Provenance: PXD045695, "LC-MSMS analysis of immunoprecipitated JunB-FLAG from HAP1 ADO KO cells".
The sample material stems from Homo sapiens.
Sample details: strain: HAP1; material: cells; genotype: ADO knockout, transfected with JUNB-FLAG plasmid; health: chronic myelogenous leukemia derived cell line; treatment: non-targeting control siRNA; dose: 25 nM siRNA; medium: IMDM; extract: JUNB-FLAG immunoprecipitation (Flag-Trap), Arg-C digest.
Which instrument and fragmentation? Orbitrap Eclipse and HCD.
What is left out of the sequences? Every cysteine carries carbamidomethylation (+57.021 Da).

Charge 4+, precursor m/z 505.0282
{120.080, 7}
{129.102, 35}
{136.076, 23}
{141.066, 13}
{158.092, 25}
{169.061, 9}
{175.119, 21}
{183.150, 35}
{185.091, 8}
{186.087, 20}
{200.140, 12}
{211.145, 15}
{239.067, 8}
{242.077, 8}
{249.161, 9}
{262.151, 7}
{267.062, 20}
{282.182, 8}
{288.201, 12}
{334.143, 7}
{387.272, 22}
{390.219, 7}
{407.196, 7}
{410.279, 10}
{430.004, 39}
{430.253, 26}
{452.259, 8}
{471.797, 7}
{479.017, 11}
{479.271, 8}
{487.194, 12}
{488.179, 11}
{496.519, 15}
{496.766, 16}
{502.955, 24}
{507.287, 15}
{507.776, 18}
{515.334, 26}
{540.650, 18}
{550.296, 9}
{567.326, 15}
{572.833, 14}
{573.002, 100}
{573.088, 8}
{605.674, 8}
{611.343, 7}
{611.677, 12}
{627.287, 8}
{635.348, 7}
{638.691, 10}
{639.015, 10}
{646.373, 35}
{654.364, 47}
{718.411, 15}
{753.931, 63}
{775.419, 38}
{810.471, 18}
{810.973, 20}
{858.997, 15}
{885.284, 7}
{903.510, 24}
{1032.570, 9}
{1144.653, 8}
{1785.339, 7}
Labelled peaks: 175.119 y1 | 288.201 y2 | 387.272 y3 | 515.334 y4 | 646.373 y5 | 775.419 y6 | 903.510 y7 | 452.259 y7(2+) | 1144.653 y9 | 572.833 y9(2+) | 654.364 y10(2+) | 718.411 y11(2+) | 479.271 y11(3+) | 753.931 y12(2+) | 502.955 y12(3+) | 810.471 y13(2+) | 540.650 y13(3+) | 858.997 y14(2+) | 573.002 y14(3+) | 430.004 y14(4+) | 611.343 y15(3+) | 186.087 b2 | 507.287 y8-H2O(2+) | 507.776 y8-NH3(2+) | 169.061 b2-NH3 | 158.092 a2 | 183.150 internal PI-CO | 200.140 internal AK | 211.145 internal PI | 282.182 internal PIA | 410.279 internal PIAK | 136.076 Y immonium | 430.253 y14(4+) 13C | 611.677 y15(3+) 13C | 810.973 y13(2+) 13C
Candidate peptides:
1. NADPIAKYLQKEMQVIR - 99%
Modifications: none | Elemental formula: C89H149N25O26S | Calculated monoisotopic mass: 2016.0826 Da | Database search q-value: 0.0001 | Organism: Homo sapiens | Neutral mass: 2016.084 Da | Order not shown by the fragments: N1-A2, L9-Q10